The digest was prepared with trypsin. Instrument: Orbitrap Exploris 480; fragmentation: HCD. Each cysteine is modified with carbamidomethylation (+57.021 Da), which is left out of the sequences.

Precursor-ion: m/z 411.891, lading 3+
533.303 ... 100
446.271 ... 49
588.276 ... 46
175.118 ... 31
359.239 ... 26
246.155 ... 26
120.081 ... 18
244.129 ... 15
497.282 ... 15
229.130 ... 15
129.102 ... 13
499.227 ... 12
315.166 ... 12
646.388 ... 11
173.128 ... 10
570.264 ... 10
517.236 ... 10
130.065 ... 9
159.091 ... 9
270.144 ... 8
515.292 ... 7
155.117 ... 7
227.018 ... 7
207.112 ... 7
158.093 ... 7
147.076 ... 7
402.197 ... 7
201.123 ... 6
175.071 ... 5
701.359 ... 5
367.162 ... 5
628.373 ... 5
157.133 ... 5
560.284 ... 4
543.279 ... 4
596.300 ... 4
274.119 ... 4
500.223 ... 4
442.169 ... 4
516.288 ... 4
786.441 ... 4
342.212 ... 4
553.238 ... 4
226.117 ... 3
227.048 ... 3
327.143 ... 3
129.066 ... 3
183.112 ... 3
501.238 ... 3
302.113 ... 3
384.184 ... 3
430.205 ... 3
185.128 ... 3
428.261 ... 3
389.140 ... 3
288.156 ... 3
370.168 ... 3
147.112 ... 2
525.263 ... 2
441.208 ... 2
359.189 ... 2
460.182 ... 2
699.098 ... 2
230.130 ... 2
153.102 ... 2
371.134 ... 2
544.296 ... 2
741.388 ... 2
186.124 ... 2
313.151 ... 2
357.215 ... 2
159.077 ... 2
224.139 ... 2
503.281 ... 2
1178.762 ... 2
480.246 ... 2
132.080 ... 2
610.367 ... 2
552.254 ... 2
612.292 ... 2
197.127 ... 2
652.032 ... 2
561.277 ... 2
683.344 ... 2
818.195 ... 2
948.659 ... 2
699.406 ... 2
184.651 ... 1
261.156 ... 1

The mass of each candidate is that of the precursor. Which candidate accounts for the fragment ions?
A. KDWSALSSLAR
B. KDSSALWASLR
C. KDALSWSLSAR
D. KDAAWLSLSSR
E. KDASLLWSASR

A; KDWSALSSLAR.

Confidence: 0.99
Interpreted peaks:
* 533.303 = y5
* 446.271 = y4
* 588.276 = b5
* 175.118 = y1
* 359.239 = y3
* 246.155 = y2
* 244.129 = b2
* 229.130 = y2-NH3
* 499.227 = b4-H2O
* 646.388 = y6
* 173.128 = int(LS-CO)
* 570.264 = b5-H2O
* 517.236 = b4
* 159.091 = immonium W
* 270.144 = int(LSS-H2O)
* 515.292 = y5-H2O
* 158.093 = y1-NH3
* 147.076 = int(SS-CO)
* 201.123 = int(LS)
* 175.071 = int(SS)
* 701.359 = b6
* 628.373 = y6-H2O
* 157.133 = int(AL-CO)
* 560.284 = a5
* 274.119 = int(WS)
* 786.441 = y8-H2O
* 342.212 = y3-NH3
* 226.117 = b2-H2O
* 183.112 = int(LS-H2O)
* 302.113 = int(DW)
* 430.205 = b3
* 185.128 = int(AL)
* 428.261 = y4-H2O
* 288.156 = int(LSS)
* 359.189 = int(SALS)
* 460.182 = int(DWSA)
* 159.077 = int(SA)
* 683.344 = b6-H2O